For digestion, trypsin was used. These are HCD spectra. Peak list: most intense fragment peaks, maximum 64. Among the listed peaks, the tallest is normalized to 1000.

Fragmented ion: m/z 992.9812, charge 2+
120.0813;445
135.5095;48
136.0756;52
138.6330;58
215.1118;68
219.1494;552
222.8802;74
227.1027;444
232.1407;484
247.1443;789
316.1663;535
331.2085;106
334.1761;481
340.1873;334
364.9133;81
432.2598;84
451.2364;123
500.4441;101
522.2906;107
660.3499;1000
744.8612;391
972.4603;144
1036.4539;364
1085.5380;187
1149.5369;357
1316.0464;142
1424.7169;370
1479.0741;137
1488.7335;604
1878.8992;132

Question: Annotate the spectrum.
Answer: 232.14 y(2)+ +GR, 331.21 y(3)+ +V, 432.26 y(4)+ +T, 660.35 y(6)+ +PM, 1036.45 y(9)+ +NM[Oxidation]D, 1149.54 y(10)+ +L, 744.86 y(13)++ +PEI, 247.14 b(2)+ +FV, 334.18 b(3)+ +S, 215.11 y(2)-NH3+, 972.46 y(9)-CH4SO+, 1085.54 y(10)-CH4SO+, 1424.72 y(13)-CH4SO+, 316.17 b(3)-H2O+, 219.15 a(2)+, 227.10 internal PE, 340.19 internal PEI, 120.08 imm F, 136.08 imm Y

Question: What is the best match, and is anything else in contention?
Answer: FVSYPEILNM[Oxidation]DPMTVGR [0.99]

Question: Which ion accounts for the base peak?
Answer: Ion: y(6)+. m/z: 660.3499. Corresponds to the last 6 residues (PMTVGR), charge 1+.

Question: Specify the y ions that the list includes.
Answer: y2, y3, y4, y6, y9, y10 and y13.